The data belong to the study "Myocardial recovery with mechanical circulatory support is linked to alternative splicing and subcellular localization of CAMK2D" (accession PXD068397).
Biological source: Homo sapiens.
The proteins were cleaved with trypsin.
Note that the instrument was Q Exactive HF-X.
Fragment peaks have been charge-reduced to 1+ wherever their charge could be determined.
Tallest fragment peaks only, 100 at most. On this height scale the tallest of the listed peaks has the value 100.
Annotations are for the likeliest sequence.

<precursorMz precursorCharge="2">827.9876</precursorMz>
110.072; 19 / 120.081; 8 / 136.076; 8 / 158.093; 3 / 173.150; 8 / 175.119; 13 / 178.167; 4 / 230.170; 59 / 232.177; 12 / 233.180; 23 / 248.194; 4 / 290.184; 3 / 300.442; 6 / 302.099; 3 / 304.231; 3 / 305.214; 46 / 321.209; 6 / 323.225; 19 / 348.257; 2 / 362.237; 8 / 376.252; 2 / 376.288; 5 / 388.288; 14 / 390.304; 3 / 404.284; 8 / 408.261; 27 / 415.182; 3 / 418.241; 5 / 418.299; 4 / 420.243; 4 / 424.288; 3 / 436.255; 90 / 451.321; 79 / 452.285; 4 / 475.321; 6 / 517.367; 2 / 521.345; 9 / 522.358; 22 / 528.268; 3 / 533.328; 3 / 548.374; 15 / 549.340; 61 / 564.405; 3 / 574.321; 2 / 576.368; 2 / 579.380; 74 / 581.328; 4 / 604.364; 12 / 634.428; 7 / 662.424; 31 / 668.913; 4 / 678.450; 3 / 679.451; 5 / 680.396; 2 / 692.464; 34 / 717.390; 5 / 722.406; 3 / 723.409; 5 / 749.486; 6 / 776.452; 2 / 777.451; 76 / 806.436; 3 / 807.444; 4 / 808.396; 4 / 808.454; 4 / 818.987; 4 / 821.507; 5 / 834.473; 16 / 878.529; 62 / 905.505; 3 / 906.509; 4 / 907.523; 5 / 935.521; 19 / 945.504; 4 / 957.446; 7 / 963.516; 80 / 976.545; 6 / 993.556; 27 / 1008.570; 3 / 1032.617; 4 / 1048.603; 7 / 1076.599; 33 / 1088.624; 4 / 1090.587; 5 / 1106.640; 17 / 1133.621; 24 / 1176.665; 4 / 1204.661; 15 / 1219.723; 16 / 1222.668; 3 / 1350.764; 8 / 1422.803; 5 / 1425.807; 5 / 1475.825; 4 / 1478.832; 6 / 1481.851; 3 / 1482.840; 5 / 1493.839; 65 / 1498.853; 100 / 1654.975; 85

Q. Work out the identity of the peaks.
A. b1 (436.255), precursor (1654.975), b6 (963.516), y1 (451.321), b4 (777.451), y3 (579.380), y6 (878.529), b2 (549.340), tag ion (305.214), y4 (692.464), b7 (1076.599), b3 (662.424), y7 (993.556), a1 (408.261), b8 (1133.621), y2 (522.358), a6 (935.521), y8 (1106.640), y9 (1219.723), b5 (834.473), b9 (1204.661), a2 (521.345), a3 (634.428), a7 (1048.603), y5 (821.507), y8-H2O (1088.624), a9 (1176.665), b6-H2O (945.504), precursor-H2O++ (818.987), internal DGE (302.099), internal LDGE (415.182)

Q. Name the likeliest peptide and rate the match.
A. (tmtpro)-MLLDGEIGAK(tmtpro)
Confidence: 99%